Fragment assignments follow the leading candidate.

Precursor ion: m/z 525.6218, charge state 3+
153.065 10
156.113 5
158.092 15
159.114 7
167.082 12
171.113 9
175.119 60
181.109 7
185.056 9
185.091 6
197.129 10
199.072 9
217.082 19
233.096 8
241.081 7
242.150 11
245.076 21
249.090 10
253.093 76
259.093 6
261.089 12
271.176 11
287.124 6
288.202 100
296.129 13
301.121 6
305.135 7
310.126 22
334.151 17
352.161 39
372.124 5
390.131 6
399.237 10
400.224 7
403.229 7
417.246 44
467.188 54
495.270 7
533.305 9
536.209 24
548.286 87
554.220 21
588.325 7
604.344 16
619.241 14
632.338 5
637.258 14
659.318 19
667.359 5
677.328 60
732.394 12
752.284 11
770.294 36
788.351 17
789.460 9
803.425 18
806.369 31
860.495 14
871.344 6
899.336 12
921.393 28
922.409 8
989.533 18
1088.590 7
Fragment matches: 175.119 (y1), 533.305 (y5), 604.344 (y6), 789.460 (y7), 860.495 (y8), 989.533 (y9), 495.270 (y9++), 1088.590 (y10), 588.325 (y11++), 667.359 (y13++), 242.150 (b3), 400.224 (b5), 158.092 (y1-NH3)
Best candidate: AAVASSVEAK(cam)ATGTVR
Conf.: fairly confident
Modified residues: carbamidomethylation on K10
Formula: C65H115N21O24
Mass error: +0.8 ppm
Matched intensity: 15%
Backbone bonds with an ion: 9 of 15
From protein: DNA-directed RNA polymerase subunit beta' (rpoC, Q1LI21)
Residues: 950-965
Neutral mass: 1573.844 Da
Order not shown by the fragments: A1-V3, A4-S5, T12-V15

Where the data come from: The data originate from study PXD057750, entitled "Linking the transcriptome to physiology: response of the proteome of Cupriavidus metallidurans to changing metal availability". The sample material stems from Cupriavidus metallidurans CH34. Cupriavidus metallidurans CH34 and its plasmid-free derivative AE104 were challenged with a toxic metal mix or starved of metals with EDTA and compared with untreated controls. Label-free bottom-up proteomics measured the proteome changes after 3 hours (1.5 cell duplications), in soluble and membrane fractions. The sample: medium: Tris-buffered mineral salt medium with sodium gluconate. Enzyme: trypsin. Run on Orbitrap Exploris 480, fragmented with HCD.